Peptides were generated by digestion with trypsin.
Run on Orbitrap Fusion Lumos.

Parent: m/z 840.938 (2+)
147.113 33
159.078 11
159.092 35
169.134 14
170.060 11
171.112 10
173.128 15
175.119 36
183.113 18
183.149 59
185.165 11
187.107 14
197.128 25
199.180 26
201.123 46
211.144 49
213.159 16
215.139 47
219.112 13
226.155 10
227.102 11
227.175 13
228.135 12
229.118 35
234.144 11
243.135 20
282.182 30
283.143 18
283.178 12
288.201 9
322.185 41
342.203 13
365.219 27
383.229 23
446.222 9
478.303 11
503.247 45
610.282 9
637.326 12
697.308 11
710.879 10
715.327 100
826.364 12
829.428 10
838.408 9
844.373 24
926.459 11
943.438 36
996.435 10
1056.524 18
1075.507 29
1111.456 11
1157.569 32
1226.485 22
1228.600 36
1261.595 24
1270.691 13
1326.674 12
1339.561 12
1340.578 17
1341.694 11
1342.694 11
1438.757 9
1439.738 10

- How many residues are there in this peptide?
  16 residues long.

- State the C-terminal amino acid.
  S (serine).

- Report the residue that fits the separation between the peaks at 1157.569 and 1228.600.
  Spacing 71.031 -> alanine (A), residue mass 71.037.

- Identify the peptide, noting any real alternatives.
  ELPLATIVEPDGPKDS
How sure: firm
Alternatives: none

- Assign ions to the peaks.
  446.222 is y4, 503.247 is y5, 715.327 is y7, 844.373 is y8, 943.438 is y9, 1056.524 is y10, 1157.569 is y11, 1228.600 is y12, 1341.694 is y13, 1438.757 is y14, 243.135 is b2, 697.308 is y7-H2O, 826.364 is y8-H2O, 710.879 is y14-H2O++, 215.139 is a2, 282.182 is int(PLA), 283.178 is int(GPK), 342.203 is int(IVE), 383.229 is int(PLAT), 610.282 is int(PDGPKD), 1342.694 is y13 isotope

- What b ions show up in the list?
  b2.

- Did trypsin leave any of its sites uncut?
  1, C-terminal to K14.

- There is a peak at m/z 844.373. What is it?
  The ion at m/z 844.373 is y8, corresponding to the last 8 residues (EPDGPKDS), charge 1+.

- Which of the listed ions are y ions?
  y4, y5, y7, y8, y9, y10, y11, y12, y13 and y14.